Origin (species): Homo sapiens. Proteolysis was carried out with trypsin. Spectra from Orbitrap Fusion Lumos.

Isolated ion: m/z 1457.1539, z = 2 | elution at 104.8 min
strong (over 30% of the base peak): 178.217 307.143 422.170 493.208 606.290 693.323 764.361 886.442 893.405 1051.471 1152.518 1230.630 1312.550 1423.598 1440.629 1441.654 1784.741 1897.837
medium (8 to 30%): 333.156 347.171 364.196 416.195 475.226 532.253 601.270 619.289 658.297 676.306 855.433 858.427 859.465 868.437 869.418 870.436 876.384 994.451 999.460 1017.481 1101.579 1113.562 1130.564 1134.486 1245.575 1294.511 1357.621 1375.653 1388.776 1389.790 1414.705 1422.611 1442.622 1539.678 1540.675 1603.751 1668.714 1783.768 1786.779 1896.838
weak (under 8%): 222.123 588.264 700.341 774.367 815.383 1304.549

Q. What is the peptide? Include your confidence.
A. AAFGQGSGPIMLDEVQC[+57.0215]TGTEASLADC[+57.0215]K (very strong)

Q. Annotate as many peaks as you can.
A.
307.143	y2
333.156	FGQ internal
347.171	b4
422.170	y3
475.226	b5
493.208	y4
532.253	b6
601.270	b7-H2O
606.290	y5
619.289	b7
658.297	b8-H2O
676.306	b8
693.323	y6
764.361	y7
868.437	b10-H2O
869.418	b10-NH3
876.384	y8-NH3
886.442	b10
893.405	y8
994.451	y9
999.460	b11-H2O
1017.481	b11
1051.471	y10
1130.564	b12
1152.518	y11
1312.550	y12
1357.621	b14-NH3
1422.611	y13-H2O
1423.598	y13-NH3
1539.678	y14
1540.675	y14 13C
1668.714	y15
1896.838	y17
1897.837	y17 13C

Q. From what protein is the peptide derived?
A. Galectin-3-binding protein (LGALS3BP, Q08380), residues 77 to 104.

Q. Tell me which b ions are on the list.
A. b4, b5, b6, b7, b8, b10, b11 and b12.